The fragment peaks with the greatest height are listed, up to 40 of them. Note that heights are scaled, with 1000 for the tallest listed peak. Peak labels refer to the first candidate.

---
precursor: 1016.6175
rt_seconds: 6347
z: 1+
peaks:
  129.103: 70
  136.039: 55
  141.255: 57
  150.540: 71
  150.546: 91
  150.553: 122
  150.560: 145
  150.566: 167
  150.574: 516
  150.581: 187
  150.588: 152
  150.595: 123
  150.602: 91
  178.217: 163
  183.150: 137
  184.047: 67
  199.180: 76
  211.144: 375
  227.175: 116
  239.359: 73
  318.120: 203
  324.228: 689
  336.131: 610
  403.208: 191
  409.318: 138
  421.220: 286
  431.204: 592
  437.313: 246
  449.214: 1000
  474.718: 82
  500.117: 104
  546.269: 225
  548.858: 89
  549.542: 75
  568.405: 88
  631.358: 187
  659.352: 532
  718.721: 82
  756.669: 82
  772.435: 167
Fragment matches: y_5 568.405 | b_3 +[-17.0265]-QHS 336.131 | b_4 +L 449.214 | b_5 +P 546.269 | b_6 +L 659.352 | b_7 +L 772.435 | y_2-H2O 227.175 | b_4-H2O 431.204 | a_4 421.220 | a_6 631.358 | int(LPL) 324.228 | int(LPLL) 437.313
Peptide call: [-17.0265]-QHSLPLLLI
P(correct): 99%
Intensity explained: 56%; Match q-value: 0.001; Protein: rRNA methyltransferase 3, mitochondrial (MRM3, Q9HC36); Location: 205-213; Taxon: Homo sapiens; Observed mass: 1015.610 Da; Order not fixed by the main ion series: Q1-S3

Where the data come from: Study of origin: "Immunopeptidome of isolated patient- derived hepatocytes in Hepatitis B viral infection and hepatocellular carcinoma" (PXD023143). The analysed material came from Homo sapiens. Measurement was carried out with no protease digestion. Acquisition details: instrument Orbitrap Fusion Lumos, fragmentation HCD.